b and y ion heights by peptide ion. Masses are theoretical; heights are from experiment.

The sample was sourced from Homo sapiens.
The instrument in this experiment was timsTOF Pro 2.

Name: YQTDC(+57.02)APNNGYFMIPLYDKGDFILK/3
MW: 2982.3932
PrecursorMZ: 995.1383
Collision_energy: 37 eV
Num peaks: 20
292.129 73 b2
393.177 18 b3
508.204 36 b4
520.349 35 y4
549.795 96 y9++
654.864 28 y11++
692.398 65 y6
711.406 65 y12++
739.272 45 b6
820.493 14 y7
836.324 15 b7
1074.545 28 y18++
1123.072 100 y19++
1158.590 89 y20++
1238.606 55 y21++
1296.119 14 y22++
1308.720 14 y11
1346.643 69 y23++
1362.609 59 b23++
1699.913 69 y14

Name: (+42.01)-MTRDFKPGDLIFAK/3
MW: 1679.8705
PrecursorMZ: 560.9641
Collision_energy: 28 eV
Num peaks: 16
365.218 33 y3
430.747 100 y8++
431.207 15 b3
478.302 15 y4
545.753 32 b9++
546.234 73 b4
568.329 34 y10++
591.386 15 y5
602.295 24 b10++
658.837 46 b11++
693.302 32 b5
706.413 18 y6
763.435 31 y7
821.397 99 b6
860.488 45 y8
1090.499 10 b9

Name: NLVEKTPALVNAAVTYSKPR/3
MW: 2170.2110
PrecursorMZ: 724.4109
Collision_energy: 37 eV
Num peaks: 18
327.203 48 b3
376.208 13 y6++
425.743 56 y7++
427.243 100 b8++
456.245 27 b4
487.299 31 y4
533.319 54 b10++
590.340 13 b11++
650.362 13 y5
659.878 51 y12++
743.922 44 y14++
751.410 13 y6
850.478 13 y7
853.478 68 b8
921.515 14 y8
972.549 25 y18++
1106.595 12 y10
1205.664 26 y11